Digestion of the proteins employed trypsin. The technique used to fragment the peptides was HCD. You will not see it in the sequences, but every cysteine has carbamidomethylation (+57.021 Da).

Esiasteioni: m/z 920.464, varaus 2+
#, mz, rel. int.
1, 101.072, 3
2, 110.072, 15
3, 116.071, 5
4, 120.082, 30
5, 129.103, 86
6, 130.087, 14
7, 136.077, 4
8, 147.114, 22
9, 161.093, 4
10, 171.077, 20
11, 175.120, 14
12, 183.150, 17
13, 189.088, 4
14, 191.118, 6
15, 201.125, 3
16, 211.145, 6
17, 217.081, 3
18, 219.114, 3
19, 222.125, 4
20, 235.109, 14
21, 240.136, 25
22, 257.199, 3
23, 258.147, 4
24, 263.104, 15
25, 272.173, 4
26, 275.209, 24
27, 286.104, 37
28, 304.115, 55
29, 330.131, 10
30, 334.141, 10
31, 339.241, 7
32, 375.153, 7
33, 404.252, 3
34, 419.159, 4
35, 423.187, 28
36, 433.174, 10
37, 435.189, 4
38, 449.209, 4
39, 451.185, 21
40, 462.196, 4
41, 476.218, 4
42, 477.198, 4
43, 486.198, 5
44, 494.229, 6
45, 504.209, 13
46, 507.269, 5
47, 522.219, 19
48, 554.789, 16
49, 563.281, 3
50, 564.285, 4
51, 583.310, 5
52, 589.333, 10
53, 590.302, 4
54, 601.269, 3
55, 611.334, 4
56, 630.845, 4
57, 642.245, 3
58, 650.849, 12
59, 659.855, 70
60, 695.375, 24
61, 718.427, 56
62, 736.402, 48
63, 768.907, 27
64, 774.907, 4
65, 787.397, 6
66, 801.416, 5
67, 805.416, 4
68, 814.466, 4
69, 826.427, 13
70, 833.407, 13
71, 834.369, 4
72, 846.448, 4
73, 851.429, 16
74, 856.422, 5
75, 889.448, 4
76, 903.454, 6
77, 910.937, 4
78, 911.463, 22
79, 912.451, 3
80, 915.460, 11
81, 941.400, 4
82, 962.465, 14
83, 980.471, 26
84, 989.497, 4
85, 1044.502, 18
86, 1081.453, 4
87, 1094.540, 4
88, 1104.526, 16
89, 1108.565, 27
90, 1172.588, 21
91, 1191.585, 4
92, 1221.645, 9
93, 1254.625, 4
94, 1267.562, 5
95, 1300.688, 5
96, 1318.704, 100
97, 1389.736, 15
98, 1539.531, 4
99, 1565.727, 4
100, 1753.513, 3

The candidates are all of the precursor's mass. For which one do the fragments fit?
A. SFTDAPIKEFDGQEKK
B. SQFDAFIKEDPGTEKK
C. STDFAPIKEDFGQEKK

C

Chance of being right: 0.99
Peak annotations:
- y11, 1318.704
- y1-H2O, 129.103
- y11 2+, 659.855
- b3, 304.115
- y6, 736.402
- b3-H2O, 286.104
- imm(F), 120.082
- a4, 423.187
- y9, 1108.565
- y13 2+, 768.907
- y8, 980.471
- KE-H2O internal, 240.136
- y12 2+, 695.375
- y2, 275.209
- y1, 147.114
- prec-H2O 2+, 911.463
- b4, 451.185
- b2-H2O, 171.077
- b5, 522.219
- PI-CO internal, 183.150
- b10, 1104.526
- y7, 851.429
- y9 2+, 554.789
- DF internal, 263.104
- y12, 1389.736
- DF-CO internal, 235.109
- y1-NH3, 130.087
- y8-H2O, 962.465
- y14 2+, 826.427
- b5-H2O, 504.209
- y11-H2O 2+, 650.849
- b4-H2O, 433.174
- DFA internal, 334.141
- y5, 589.333
- y10, 1221.645
- PIK internal, 339.241
- PI internal, 211.145
- a5, 494.229
- FA-CO internal, 191.118
- y11-H2O, 1300.688
- PIKED internal, 583.310
- KE internal, 258.147
- TDFA internal, 435.189
- b14, 1565.727
- y10 2+, 611.334
- b9, 989.497
- b2, 189.088
- a2, 161.093
- b6-H2O, 601.269
- y2-H2O, 257.199
- y3, 404.252
- TD internal, 217.081
- FA internal, 219.114
- imm(Q), 101.072